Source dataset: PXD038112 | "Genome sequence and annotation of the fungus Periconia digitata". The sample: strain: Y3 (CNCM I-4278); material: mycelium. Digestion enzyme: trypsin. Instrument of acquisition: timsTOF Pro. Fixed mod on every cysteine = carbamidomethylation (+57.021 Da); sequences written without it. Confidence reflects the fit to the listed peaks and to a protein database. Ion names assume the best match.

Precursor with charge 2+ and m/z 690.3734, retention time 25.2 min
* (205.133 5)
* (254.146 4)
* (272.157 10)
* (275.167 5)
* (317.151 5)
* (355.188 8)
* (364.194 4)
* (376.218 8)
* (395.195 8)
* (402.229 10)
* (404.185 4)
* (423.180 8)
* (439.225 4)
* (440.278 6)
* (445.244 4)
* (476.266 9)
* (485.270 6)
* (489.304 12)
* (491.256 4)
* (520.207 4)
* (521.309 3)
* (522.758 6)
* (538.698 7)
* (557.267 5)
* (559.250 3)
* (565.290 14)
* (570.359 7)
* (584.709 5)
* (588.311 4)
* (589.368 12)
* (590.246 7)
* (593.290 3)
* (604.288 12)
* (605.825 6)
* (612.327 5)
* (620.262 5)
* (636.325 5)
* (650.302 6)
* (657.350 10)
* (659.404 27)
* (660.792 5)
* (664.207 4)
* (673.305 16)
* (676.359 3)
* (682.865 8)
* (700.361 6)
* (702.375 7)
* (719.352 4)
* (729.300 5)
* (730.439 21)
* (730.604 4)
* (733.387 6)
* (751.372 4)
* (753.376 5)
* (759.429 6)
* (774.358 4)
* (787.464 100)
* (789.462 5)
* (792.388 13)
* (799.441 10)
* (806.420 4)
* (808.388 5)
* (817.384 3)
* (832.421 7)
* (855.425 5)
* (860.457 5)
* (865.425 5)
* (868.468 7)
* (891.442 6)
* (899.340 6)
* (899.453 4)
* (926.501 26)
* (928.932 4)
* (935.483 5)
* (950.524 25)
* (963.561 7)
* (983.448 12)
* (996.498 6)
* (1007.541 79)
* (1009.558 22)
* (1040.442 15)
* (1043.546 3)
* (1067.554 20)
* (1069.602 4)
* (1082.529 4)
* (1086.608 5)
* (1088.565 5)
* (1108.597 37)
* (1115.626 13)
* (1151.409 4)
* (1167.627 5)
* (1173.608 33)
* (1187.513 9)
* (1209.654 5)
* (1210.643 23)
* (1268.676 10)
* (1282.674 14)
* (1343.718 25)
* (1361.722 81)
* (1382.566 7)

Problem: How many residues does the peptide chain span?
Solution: A total of 15 residues.

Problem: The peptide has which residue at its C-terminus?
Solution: Lysine (K).

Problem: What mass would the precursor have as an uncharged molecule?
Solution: 1378.732 Da, i.e. (m/z − 1.00728) × 2.

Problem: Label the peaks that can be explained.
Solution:
- y3 +AGK, 275.167
- y4 +T, 376.218
- y5 +I, 489.304
- y7 +AV, 659.404
- y8 +A, 730.439
- y9 +G, 787.464
- y10 +Y, 950.524
- y11 +G, 1007.541
- y12 +T, 1108.597
- y13 +T, 1209.654
- b3 +GIT, 272.157
- b6 +TGY, 593.290
- b7 +G, 650.302
- b9 +AA, 792.388
- b10 +V, 891.442
- y6-H2O, 570.359
- b3-H2O, 254.146
- b9-H2O, 774.358
- a6, 565.290

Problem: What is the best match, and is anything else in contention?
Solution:
1. GITTGYGAAVITAGK	confident, 99%

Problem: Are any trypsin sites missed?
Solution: No missed cleavages.

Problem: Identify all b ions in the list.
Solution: b3, b6, b7, b9 and b10.

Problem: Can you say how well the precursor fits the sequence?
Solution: A theoretical m/z of 690.3801 puts the error at -9.7 ppm.

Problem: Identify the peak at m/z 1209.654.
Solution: The annotation at m/z 1209.654 is y13, which stands for the last 13 residues (TTGYGAAVITAGK), charge 1+.